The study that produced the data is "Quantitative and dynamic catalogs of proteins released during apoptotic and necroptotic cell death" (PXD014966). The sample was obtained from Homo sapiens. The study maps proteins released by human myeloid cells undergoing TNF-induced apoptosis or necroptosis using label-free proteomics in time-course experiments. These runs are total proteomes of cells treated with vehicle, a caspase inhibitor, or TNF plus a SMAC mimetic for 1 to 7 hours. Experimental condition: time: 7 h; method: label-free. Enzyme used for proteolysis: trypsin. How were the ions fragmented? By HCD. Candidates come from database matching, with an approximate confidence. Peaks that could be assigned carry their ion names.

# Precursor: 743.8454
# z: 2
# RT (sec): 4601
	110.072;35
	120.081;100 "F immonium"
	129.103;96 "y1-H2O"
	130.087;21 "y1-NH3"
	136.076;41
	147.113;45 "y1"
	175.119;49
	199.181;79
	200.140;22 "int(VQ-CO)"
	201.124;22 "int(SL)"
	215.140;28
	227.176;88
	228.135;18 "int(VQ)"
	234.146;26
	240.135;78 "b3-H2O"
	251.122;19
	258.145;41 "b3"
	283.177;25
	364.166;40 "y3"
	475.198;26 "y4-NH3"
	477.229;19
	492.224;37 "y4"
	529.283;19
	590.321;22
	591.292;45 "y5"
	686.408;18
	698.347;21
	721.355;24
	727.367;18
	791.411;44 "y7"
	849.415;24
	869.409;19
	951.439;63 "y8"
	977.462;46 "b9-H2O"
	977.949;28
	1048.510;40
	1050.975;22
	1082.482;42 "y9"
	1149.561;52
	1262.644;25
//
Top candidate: GSLFMC[+57.0215]SIVQGC[+57.0215]K
Reliability: secure
Mods: carbamidomethylation on C6 and carbamidomethylation on C12 | Calculated mass: 1485.6778 Da | Mass error: -1.1 ppm | Order not shown by the fragments: G1-L3, S7-I8, G11-C12